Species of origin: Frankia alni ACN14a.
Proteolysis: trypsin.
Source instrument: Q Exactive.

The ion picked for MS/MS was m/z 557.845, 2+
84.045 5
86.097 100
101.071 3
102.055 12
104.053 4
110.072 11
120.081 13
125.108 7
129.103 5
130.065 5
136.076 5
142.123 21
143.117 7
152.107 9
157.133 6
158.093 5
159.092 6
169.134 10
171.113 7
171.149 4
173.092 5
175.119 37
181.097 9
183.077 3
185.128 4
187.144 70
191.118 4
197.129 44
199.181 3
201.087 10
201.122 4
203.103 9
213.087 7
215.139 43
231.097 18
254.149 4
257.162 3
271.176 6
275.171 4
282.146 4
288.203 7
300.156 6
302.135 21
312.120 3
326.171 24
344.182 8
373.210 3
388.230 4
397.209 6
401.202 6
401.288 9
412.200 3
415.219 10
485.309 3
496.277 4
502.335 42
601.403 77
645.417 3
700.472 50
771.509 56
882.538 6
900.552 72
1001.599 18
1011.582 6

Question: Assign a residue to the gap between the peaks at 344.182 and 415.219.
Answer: Gap 71.037: alanine (A), residue mass 71.037.

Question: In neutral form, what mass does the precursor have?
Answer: That works out to 1113.675 Da: (m/z − 1.00728) × 2.

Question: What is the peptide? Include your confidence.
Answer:
1. LTEAVVTLLR, probability 0.99

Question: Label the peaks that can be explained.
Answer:
175.119  y1 +R
288.203  y2 +L
401.288  y3 +L
502.335  y4 +T
601.403  y5 +V
700.472  y6 +V
771.509  y7 +A
900.552  y8 +E
1001.599  y9 +T
215.139  b2 +LT
344.182  b3 +E
415.219  b4 +A
158.093  y1-NH3
271.176  y2-NH3
485.309  y4-NH3
882.538  y8-H2O
197.129  b2-H2O
326.171  b3-H2O
397.209  b4-H2O
496.277  b5-H2O
187.144  a2
143.117  internal-AV-CO
171.113  internal-AV
173.092  internal-EA-CO
183.077  internal-EA-H2O
201.087  internal-EA
201.122  internal-VT
203.103  internal-TE-CO
213.087  internal-TE-H2O
231.097  internal-TE
282.146  internal-EAV-H2O
300.156  internal-EAV
302.135  internal-TEA
401.202  internal-TEAV
84.045  imm(E-H2O)
86.097  imm(L/I)
102.055  imm(E)

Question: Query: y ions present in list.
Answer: y1, y2, y3, y4, y5, y6, y7, y8 and y9.

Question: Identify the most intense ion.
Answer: The ion imm(L/I) gives the peak at m/z 86.097; it corresponds to the immonium ion of leucine or isoleucine.

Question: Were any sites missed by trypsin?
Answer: No missed cleavages.